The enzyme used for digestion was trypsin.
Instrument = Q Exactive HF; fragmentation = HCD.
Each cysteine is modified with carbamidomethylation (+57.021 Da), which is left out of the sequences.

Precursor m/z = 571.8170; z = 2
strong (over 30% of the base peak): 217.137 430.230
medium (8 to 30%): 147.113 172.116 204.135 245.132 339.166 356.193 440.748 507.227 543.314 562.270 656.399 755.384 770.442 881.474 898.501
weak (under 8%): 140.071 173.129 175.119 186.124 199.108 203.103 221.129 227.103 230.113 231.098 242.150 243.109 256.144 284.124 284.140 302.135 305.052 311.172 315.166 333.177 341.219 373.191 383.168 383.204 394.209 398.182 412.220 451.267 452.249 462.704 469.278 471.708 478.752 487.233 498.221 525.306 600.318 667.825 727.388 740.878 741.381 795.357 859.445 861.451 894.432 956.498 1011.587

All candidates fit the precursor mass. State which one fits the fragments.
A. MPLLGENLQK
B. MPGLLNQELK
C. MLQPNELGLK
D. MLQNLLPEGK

D, which is MLQNLLPEGK. A count of matched b and y ions gives 3 for A, 2 for B, 6 for C and 13 for D.

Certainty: very high
Assignments: 430.23: y4; 217.14: a2; 204.14: y2; 770.44: y7; 543.31: y5; 440.75: y8-H2O 2+; 881.47: y8-NH3; 245.13: b2; 898.50: y8; 356.19: internal LQN; 147.11: y1; 656.40: y6; 412.22: y4-H2O; 243.11: internal QN; 227.10: internal PE; 242.15: internal LQ; 373.19: b3; 600.32: b5; 469.28: internal LQNL; 284.12: internal PEG; 333.18: y3; 341.22: internal NLL; 199.11: internal PE-CO; 487.23: b4; 525.31: y5-H2O; 1011.59: y9; 315.17: y3-H2O; 186.12: y2-H2O